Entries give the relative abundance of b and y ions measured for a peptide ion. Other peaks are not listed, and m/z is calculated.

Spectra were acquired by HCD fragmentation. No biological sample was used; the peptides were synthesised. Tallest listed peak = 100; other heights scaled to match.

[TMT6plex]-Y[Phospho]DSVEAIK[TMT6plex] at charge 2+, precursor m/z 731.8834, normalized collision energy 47
376.276	91	y1
473.200	32	b1
489.360	27	y2
560.397	24	y3
588.227	100	b2
675.259	42	b3
689.440	11	y4
774.327	19	b4
788.508	2	y5
875.540	6	y6
903.370	45	b5
974.407	13	b6
1087.491	1	b7

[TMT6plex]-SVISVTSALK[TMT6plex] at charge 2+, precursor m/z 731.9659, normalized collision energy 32
317.202	60	b1
376.276	83	y1
416.271	99	b2
489.360	44	y2
529.355	87	b3
560.397	28	y3
616.387	66	b4
647.429	45	y4
715.455	47	b5
748.477	94	y5
816.503	35	b6
847.545	34	y6
903.535	22	b7
934.577	100	y7
974.572	30	b8
1047.661	62	y8
1087.656	27	b9
1146.729	27	y9

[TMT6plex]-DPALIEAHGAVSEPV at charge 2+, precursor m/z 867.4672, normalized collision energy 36
118.086	2	y1
215.139	26	y2
345.197	28	b1
442.250	2	b2
513.287	9	b3
538.801	33	b8++
567.311	100	b9++
602.830	74	b10++
626.371	28	b4
652.364	20	b11++
695.880	7	b12++
739.455	18	b5
760.401	7	b13++
795.400	2	y8
868.498	35	b6
939.535	47	b7
1076.594	3	b8
1133.615	2	b9
1204.652	2	b10

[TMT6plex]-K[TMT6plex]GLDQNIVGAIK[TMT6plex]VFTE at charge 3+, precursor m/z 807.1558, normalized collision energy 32
148.060	1	y1
249.108	5	y2
294.218	2	b1++
379.270	4	b3++
396.177	2	y3
436.784	80	b4++
500.813	14	b5++
557.835	100	b6++
587.428	2	b1
596.861	2	y9++
614.377	99	b7++
663.911	58	b8++
692.422	24	b9++
727.940	22	b10++
757.534	1	b3
774.453	3	y12++
784.482	10	b11++
852.503	15	y5
872.561	4	b4
888.509	2	y14++
917.020	3	y15++
963.111	3	b12++
965.587	8	y6
1000.619	2	b5
1012.645	1	b13++
1036.624	6	y7
1093.646	34	y8
1114.662	5	b6
1192.714	23	y9
1227.746	4	b7
1305.798	3	y10
1326.815	2	b8
1547.899	3	y12

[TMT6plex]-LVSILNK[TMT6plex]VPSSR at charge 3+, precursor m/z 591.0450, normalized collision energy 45
175.119	73	y1
262.151	12	y2
343.254	99	b1
349.183	7	y3
442.323	58	b2
446.236	89	y4
451.785	4	y6++
508.806	5	y7++
529.355	100	b3
545.304	23	y5
565.348	9	y8++
613.915	32	b7++
621.890	4	y9++
642.439	49	b4
663.450	7	b8++
665.406	13	y10++
714.940	13	y11++
755.523	27	b5
799.008	6	b11++
869.566	21	b6
902.562	8	y6
1016.605	15	y7
1129.689	17	y8
1242.773	6	y9
1329.805	12	y10
1428.874	5	y11

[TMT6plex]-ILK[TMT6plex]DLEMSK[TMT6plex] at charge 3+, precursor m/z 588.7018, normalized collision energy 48
343.254	97	b1
376.276	55	y1
407.302	8	b3++
456.338	39	b2
463.308	51	y2
464.815	100	b4++
521.357	11	b5++
585.879	24	b6++
594.348	40	y3
651.399	3	b7++
654.883	4	y7++
711.426	7	y8++
723.391	16	y4
813.596	3	b3
836.475	26	y5
928.623	9	b4
951.502	12	y6
1170.750	3	b6

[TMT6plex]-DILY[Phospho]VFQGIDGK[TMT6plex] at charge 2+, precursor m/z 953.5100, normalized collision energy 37
345.197	74	b1
376.276	18	y1
433.297	100	y2
458.281	48	b2
548.324	26	y3
571.365	46	b3
661.408	6	y4
718.430	27	y5
814.395	42	b4
846.488	9	y6
993.557	22	y7
1060.532	10	b6
1092.625	10	y8
1188.590	7	b7
1245.612	4	b8
1335.655	4	y9
1358.696	2	b9
1448.739	3	y10
1473.723	4	b10
1561.823	3	y11

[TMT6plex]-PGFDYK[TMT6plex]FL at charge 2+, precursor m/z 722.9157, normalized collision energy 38
327.223	1	b1
384.244	18	b2
531.313	15	b3
583.834	36	b6++
636.428	23	y3
646.340	100	b4
657.368	22	b7++
799.492	75	y4
809.403	11	b5
914.518	15	y5
1061.587	8	y6
1118.608	11	y7

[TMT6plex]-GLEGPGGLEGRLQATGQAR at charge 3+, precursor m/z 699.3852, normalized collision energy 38
175.119	68	y1
246.156	9	y2
287.192	24	b1
374.215	4	y3
400.276	27	b2
431.236	15	y4
529.297	100	y10++
532.284	17	y5
586.340	43	b4
593.818	3	y11++
603.321	28	y6
626.846	14	b11++
678.871	5	y13++
683.393	6	b5
707.381	3	y14++
731.379	24	y7
740.414	13	b6
747.417	15	b13++
755.908	14	y15++
782.936	9	b14++
784.419	50	y16++
797.435	39	b7
833.460	5	b15++
844.464	22	y8
848.940	10	y17++
861.970	12	b16++
905.482	3	y18++
910.520	12	b8
926.000	19	b17++
961.518	15	b18++
1039.562	12	b9
1057.586	3	y10
1096.584	2	b10

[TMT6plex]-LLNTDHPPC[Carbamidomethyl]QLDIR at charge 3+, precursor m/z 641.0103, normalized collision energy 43
175.119	28	y1
288.203	100	y2
343.254	29	b1
403.230	2	y3
451.232	4	y7++
456.338	18	b2
462.261	7	b6++
499.758	4	y8++
510.787	1	b7++
516.314	3	y4
568.287	4	y9++
570.381	16	b3
639.329	2	b9++
644.373	6	y5
671.429	7	b4
786.456	62	b5
804.403	10	y6
901.456	20	y7
923.515	5	b6
998.509	11	y8